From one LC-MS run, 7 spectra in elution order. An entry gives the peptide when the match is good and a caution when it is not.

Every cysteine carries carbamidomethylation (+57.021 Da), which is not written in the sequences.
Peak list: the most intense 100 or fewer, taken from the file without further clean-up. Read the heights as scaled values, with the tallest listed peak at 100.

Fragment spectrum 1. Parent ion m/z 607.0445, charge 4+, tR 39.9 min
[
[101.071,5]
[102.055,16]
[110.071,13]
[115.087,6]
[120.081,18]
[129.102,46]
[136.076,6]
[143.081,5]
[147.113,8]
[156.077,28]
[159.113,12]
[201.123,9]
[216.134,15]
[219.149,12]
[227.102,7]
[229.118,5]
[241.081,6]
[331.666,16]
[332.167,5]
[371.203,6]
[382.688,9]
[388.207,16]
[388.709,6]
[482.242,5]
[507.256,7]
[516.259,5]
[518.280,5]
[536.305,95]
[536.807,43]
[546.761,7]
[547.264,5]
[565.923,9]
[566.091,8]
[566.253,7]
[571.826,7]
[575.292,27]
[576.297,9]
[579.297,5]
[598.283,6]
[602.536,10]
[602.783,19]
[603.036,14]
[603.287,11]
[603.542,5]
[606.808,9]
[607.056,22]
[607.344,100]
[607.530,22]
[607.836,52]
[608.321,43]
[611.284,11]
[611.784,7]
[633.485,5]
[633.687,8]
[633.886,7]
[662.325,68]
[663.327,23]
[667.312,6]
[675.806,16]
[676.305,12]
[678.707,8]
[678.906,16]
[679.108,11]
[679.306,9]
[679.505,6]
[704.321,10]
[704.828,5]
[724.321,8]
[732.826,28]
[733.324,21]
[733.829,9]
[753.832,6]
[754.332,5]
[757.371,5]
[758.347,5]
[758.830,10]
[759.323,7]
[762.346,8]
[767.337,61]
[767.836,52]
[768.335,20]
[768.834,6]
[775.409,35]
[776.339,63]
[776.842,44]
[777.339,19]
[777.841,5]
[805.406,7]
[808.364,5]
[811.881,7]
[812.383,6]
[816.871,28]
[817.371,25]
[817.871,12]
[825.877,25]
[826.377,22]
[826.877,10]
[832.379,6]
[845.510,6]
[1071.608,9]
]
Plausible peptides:
1. AKELEDNEEFFNALISAPMEK, probability 35%
Ion assignments: 147.113 is y1; 575.292 is y5; 662.325 is y6; 331.666 is y6(2+); 775.409 is y7; 388.207 is y7(2+); 129.102 is y1-18; 102.055 is E immonium; 120.081 is F immonium; 332.167 is y6(2+) iso1; 388.709 is y7(2+) iso1; 576.297 is y5 iso1; 663.327 is y6 iso1

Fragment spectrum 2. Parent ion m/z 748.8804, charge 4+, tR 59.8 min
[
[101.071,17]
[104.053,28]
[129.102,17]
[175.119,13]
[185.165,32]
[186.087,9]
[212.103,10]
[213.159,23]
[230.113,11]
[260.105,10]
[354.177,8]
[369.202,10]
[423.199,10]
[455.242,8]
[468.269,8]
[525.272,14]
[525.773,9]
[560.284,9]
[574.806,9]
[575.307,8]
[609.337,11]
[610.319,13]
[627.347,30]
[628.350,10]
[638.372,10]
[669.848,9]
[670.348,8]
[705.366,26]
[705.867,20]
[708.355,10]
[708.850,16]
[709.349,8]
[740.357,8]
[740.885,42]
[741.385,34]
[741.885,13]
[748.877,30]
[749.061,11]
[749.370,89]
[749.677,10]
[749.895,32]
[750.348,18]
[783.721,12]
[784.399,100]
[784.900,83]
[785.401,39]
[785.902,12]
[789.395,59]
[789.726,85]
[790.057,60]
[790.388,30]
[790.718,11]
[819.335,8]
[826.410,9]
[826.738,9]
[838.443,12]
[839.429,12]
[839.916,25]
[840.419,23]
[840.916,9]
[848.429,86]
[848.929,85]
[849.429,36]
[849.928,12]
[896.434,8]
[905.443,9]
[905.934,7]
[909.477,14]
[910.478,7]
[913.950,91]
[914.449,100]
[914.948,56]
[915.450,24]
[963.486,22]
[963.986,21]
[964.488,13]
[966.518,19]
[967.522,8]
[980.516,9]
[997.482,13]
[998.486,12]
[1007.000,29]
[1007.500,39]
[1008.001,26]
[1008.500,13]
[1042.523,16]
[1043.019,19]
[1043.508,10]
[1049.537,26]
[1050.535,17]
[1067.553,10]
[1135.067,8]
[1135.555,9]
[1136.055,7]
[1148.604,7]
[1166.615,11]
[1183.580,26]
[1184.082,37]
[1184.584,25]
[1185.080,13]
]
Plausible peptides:
1. VLGQTQPGGAASVMQSAATRN[Deamidated]EQAGLVGHR, probability 90%
2. VLGQTQPGGAASVMQSAATRNEQ[Deamidated]AGLVGHR, probability 5%
The fragments leave the site open.
Molecular formula: C123H206N42O43S
Precursor mass error: -0.7 ppm
Explained intensity: 83%
Cleavages seen: 18 of 29
Order not shown by the fragments: V1-L2, G3-Q6, T19-N21, E22-A24, G25-L26, G28-H29
Ion assignments (top candidate): 175.119 is y1; 369.202 is y3; 468.269 is y4; 638.372 is y6; 966.518 is y9; 669.848 is y12(2+); 705.366 is y13(2+); 740.885 is y14(2+); 784.399 is y15(2+); 848.429 is y16(2+); 913.950 is y17(2+); 963.486 is y18(2+); 1007.000 is y19(2+); 1042.523 is y20(2+); 1135.067 is y23(2+); 1183.580 is y24(2+); 789.395 is y24(3+); 213.159 is b2; 627.347 is b6; 838.443 is b9; 909.477 is b10; 980.516 is b11; 1067.553 is b12; 1166.615 is b13; 839.429 is y16-18(2+); 839.916 is y16-17(2+); 905.443 is y17-17(2+); 609.337 is b6-18; 610.319 is b6-17; 1049.537 is b12-18; 1148.604 is b13-18; 185.165 is a2; 748.877 is precursor(4+); 186.087 is int(GQ); 212.103 is int(PGG); 230.113 is int(QT); 260.105 is int(MQ); 354.177 is int(PGGAA); 101.071 is Q immonium; 104.053 is M immonium; 628.350 is b6 iso1; 670.348 is y12(2+) iso1; 705.867 is y13(2+) iso1; 741.385 is y14(2+) iso1; 741.885 is y14(2+) iso2; 784.900 is y15(2+) iso1; 785.401 is y15(2+) iso2; 785.902 is y15(2+) iso3; 789.726 is y24(3+) iso1; 790.057 is y24(3+) iso2; 790.388 is y24(3+) iso3; 840.419 is y16-17(2+) iso1; 840.916 is y16-17(2+) iso2; 848.929 is y16(2+) iso1; 849.429 is y16(2+) iso2; 849.928 is y16(2+) iso3; 910.478 is b10 iso1; 914.449 is y17(2+) iso1; 914.948 is y17(2+) iso2; 915.450 is y17(2+) iso3; 963.986 is y18(2+) iso1; 964.488 is y18(2+) iso2; 967.522 is y9 iso1; 1007.500 is y19(2+) iso1; 1008.001 is y19(2+) iso2; 1008.500 is y19(2+) iso3; 1043.019 is y20(2+) iso1; 1050.535 is b12-18 iso1; 1184.082 is y24(2+) iso1; 1184.584 is y24(2+) iso2; 1185.080 is y24(2+) iso3

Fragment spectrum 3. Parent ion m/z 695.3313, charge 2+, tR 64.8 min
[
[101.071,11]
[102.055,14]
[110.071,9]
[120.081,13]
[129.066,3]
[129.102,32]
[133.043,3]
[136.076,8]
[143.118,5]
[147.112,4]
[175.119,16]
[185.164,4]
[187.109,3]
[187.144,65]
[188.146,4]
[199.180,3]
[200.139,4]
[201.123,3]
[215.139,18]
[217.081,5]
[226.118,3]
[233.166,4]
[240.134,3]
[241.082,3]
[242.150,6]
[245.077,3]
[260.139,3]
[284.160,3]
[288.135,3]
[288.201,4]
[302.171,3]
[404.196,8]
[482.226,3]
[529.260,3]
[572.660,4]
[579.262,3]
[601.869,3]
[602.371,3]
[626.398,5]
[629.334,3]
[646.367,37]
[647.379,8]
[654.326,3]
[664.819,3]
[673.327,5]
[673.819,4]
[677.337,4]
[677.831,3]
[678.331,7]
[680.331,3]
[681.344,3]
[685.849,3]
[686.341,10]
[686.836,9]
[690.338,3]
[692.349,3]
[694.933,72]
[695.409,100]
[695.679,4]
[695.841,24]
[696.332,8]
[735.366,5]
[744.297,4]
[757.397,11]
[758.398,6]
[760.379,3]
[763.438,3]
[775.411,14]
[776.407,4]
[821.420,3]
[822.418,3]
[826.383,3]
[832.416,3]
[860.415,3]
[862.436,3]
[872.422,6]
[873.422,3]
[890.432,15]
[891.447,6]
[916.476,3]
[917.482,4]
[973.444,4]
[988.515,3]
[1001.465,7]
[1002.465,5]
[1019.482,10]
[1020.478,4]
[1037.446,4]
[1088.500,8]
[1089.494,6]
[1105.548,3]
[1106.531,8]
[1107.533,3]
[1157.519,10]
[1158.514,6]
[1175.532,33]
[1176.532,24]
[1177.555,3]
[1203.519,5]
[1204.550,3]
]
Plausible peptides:
1. TISS[Dehydrated]EDEPFNLR, probability 85%
Molecular formula: C60H92N16O22
Precursor mass error: -6.6 ppm
Explained intensity: 43%
Cleavages seen: 8 of 11
Order not shown by the fragments: T1-I2, P8-N10
Ion assignments: 175.119 is y1; 288.201 is y2; 646.367 is y5; 775.411 is y6; 890.432 is y7; 1019.482 is y8; 1088.500 is y9; 1175.532 is y10; 215.139 is b2; 302.171 is b3; 744.297 is b7; 629.334 is y5-17; 757.397 is y6-18; 872.422 is y7-18; 1001.465 is y8-18; 1157.519 is y10-18; 579.262 is y10-18(2+); 284.160 is b3-18; 482.226 is b5-18; 187.144 is a2; 201.123 is int(IS); 217.081 is int(ED-28); 245.077 is int(ED); 102.055 is E immonium; 120.081 is F immonium; 188.146 is a2 iso1; 758.398 is y6-18 iso1; 776.407 is y6 iso1; 873.422 is y7-18 iso1; 1002.465 is y8-18 iso1; 1020.478 is y8 iso1; 1089.494 is y9 iso1; 1158.514 is y10-18 iso1; 1176.532 is y10 iso1

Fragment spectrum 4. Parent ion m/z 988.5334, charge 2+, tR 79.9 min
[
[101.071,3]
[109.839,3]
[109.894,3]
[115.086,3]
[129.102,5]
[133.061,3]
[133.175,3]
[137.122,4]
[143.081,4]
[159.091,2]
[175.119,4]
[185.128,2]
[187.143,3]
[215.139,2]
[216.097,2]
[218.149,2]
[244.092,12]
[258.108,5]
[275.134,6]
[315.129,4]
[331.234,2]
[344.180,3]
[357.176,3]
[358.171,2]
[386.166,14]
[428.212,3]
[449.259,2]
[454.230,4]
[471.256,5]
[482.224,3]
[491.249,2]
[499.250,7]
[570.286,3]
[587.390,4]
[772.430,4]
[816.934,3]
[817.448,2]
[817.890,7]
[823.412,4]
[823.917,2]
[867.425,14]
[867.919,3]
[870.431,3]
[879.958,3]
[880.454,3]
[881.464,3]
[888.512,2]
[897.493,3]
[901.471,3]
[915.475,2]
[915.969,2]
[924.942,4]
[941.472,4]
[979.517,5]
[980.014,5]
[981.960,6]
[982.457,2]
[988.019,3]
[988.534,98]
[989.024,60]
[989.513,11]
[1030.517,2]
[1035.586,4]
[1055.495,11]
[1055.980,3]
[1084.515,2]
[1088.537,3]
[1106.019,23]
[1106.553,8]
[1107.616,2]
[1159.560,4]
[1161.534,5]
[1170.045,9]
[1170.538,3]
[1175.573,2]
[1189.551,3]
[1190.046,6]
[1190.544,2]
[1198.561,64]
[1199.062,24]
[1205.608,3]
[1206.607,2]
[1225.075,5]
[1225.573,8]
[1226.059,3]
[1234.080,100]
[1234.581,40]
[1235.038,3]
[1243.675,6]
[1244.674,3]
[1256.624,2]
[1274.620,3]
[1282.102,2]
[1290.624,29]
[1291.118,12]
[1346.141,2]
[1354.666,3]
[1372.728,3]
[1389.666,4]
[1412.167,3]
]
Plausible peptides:
1. TLEFLEHAFSVDKQIAK, probability 90%
Molecular formula: C91H142N22O27
Precursor mass error: +5.4 ppm
Explained intensity: 12%
Cleavages seen: 14 of 16
Order not shown by the fragments: T1-L2, K13-Q14
Ion assignments: 218.149 is y2; 331.234 is y3; 587.390 is y5; 888.512 is y8; 1035.586 is y9; 1243.675 is y11; 1372.728 is y12; 816.934 is y14(2+); 881.464 is y15(2+); 215.139 is b2; 344.180 is b3; 491.249 is b4; 870.431 is b7; 941.472 is b8; 1088.537 is b9; 1175.573 is b10; 1274.620 is b11; 1389.666 is b12; 823.412 is b14(2+); 879.958 is b15(2+); 915.475 is b16(2+); 129.102 is y1-18; 1256.624 is b11-18; 187.143 is a2; 979.517 is precursor-18(2+); 101.071 is Q immonium; 823.917 is b14(2+) iso1; 880.454 is b15(2+) iso1; 980.014 is precursor-18(2+) iso1; 1244.674 is y11 iso1

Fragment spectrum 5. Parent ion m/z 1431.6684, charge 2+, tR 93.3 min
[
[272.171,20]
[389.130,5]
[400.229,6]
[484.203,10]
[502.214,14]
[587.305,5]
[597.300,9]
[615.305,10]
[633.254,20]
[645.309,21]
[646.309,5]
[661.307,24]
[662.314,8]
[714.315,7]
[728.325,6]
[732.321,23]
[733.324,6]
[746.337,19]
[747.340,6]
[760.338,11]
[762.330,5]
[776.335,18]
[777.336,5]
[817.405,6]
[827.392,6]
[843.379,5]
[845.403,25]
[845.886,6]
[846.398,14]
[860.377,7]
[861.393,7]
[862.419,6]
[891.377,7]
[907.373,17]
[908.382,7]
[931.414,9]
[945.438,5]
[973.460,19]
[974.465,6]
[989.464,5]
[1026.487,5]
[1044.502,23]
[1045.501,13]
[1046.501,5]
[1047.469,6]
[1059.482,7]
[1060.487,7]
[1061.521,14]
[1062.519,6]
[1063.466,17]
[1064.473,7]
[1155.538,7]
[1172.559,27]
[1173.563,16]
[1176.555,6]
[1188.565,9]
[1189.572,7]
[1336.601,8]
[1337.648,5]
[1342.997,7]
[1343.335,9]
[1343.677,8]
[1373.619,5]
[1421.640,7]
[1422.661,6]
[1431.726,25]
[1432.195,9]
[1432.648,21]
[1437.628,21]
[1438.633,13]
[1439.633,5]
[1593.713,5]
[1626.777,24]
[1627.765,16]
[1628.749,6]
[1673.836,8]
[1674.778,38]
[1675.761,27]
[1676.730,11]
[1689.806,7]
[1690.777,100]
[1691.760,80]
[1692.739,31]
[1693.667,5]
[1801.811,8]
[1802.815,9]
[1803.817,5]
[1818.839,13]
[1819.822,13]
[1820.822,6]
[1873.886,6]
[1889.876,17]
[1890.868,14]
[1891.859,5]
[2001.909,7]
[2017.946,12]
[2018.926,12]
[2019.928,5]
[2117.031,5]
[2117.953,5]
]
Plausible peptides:
1. ISGEDLMVQAQPGVTCLGVMN[Deamidated]GGM[Oxidation]QPR, probability 85%
2. ISGEDLMVQAQPGVTCLGVM[Oxidation]N[Deamidated]GGMQPR, probability 15%
The fragments leave the site open.
Molecular formula: C117H196N34O41S4
Precursor mass error: +1.5 ppm
Explained intensity: 52%
Cleavages seen: 17 of 26
Order not shown by the fragments: I1-D5, G13-V14, G18-V19, G22-M24, P26-R27
Ion assignments (top candidate): 272.171 is y2; 400.229 is y3; 661.307 is y6; 776.335 is y7; 907.373 is y8; 1063.466 is y10; 1176.555 is y11; 1336.601 is y12; 1437.628 is y13; 1593.713 is y15; 1690.777 is y16; 845.886 is y16(2+); 1818.839 is y17; 1889.876 is y18; 945.438 is y18(2+); 2017.946 is y19; 502.214 is b5; 615.305 is b6; 746.337 is b7; 845.403 is b8; 973.460 is b9; 1044.502 is b10; 1172.559 is b11; 843.379 is y8-64; 760.338 is y14-17(2+); 1626.777 is y16-64; 1801.811 is y17-17; 484.203 is b5-18; 728.325 is b7-18; 827.392 is b8-18; 1026.487 is b10-18; 1155.538 is b11-17; 587.305 is a6; 1422.661 is precursor-18(2+); 389.130 is int(SGED); 662.314 is y6 iso1; 747.340 is b7 iso1; 777.336 is y7 iso1; 908.382 is y8 iso1; 974.465 is b9 iso1; 1045.501 is b10 iso1; 1046.501 is b10 iso2; 1064.473 is y10 iso1; 1173.563 is b11 iso1; 1438.633 is y13 iso1; 1439.633 is y13 iso2; 1802.815 is y17-17 iso1; 1803.817 is y17-17 iso2; 1890.868 is y18 iso1; 1891.859 is y18 iso2

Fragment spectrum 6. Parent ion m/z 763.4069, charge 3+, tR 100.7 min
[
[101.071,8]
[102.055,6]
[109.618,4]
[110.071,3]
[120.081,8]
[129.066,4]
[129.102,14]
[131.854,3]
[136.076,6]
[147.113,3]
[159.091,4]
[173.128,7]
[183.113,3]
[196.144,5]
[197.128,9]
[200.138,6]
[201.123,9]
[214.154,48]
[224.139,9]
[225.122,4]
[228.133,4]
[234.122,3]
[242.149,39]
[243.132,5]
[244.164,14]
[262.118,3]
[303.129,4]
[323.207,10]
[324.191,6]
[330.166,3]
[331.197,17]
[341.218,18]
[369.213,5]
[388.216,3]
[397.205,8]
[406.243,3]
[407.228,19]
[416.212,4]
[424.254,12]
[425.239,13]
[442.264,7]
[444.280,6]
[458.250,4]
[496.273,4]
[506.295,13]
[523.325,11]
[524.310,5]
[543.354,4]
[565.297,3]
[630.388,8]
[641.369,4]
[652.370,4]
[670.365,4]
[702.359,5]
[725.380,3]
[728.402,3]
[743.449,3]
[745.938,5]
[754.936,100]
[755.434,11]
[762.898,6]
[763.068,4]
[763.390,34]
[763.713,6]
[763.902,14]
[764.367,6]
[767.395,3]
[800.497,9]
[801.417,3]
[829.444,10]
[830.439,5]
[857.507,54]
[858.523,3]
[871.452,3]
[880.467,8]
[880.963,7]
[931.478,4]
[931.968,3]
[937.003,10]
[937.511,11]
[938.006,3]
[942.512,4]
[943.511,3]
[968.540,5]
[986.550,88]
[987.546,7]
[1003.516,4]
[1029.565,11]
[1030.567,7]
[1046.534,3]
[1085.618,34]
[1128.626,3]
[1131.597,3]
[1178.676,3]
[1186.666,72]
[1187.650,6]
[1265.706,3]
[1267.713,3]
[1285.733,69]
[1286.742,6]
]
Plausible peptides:
1. TSNILSDVVDLKTSLPEW[Oxidation]VR, probability 25%
2. TSNILSDVVDLKTSLP[Oxidation]EWVR, probability 5%
The fragments leave the site open.
Ion assignments (top candidate): 702.359 is y5; 1003.516 is y8; 1131.597 is y9; 880.467 is y15(2+); 937.003 is y16(2+); 303.129 is b3; 416.212 is b4; 458.250 is y3-18; 871.452 is y15-18(2+); 1267.713 is b12-18; 728.402 is b14-18(2+); 388.216 is a4; 102.055 is E immonium; 159.091 is W immonium; 880.963 is y15(2+) iso1; 937.511 is y16(2+) iso1; 938.006 is y16(2+) iso2

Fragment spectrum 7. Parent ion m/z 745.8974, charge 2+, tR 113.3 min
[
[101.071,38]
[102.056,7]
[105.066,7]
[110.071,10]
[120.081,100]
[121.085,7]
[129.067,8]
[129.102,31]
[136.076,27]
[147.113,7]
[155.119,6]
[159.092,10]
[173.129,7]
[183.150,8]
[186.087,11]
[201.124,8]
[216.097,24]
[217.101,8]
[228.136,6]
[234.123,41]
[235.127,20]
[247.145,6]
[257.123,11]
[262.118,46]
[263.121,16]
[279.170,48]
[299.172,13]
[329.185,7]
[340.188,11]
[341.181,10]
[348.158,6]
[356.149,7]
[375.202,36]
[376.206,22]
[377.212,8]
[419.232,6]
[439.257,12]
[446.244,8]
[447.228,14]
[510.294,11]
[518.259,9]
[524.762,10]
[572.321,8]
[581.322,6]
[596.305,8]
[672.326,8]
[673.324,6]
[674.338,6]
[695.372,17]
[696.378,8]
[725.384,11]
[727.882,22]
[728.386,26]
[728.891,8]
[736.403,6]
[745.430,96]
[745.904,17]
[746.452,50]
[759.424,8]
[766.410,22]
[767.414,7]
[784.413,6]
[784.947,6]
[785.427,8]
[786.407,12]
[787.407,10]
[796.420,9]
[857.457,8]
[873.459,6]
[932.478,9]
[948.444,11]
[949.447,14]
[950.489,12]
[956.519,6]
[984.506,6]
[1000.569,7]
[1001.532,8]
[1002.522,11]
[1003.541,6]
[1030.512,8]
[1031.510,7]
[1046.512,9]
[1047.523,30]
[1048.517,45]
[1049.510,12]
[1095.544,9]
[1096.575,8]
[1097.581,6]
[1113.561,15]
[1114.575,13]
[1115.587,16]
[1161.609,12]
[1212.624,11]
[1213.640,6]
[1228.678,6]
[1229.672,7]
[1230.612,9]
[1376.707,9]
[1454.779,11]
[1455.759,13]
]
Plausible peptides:
1. AGQPIEVAPSYVFL, probability 99%
Molecular formula: C71H107N15O20
Precursor mass error: -1.0 ppm
Explained intensity: 29%
Cleavages seen: 8 of 13
Order not shown by the fragments: A1-G2, P4-E6, P9-S10, F13-L14
Ion assignments: 279.170 is y2; 725.384 is y6; 796.420 is y7; 129.067 is b2; 257.123 is b3; 596.305 is b6; 695.372 is b7; 766.410 is b8; 950.489 is b10; 1113.561 is b11; 1212.624 is b12; 932.478 is b10-18; 1095.544 is b11-18; 101.071 is a2; 340.188 is int(PIE); 348.158 is int(PSY); 439.257 is int(PIEV); 510.294 is int(PIEVA); 102.056 is E immonium; 120.081 is F immonium; 136.076 is Y immonium; 121.085 is F immonium iso1; 696.378 is b7 iso1; 767.414 is b8 iso1

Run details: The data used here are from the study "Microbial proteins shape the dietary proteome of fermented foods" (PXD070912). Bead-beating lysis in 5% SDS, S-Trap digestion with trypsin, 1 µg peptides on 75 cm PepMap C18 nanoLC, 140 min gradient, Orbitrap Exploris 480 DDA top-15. Sample conditions: material: tempeh; extract: SDS lysate, S-Trap tryptic peptides. Proteins were cut into peptides with trypsin. Instrument: Orbitrap Exploris 480; fragmentation: HCD.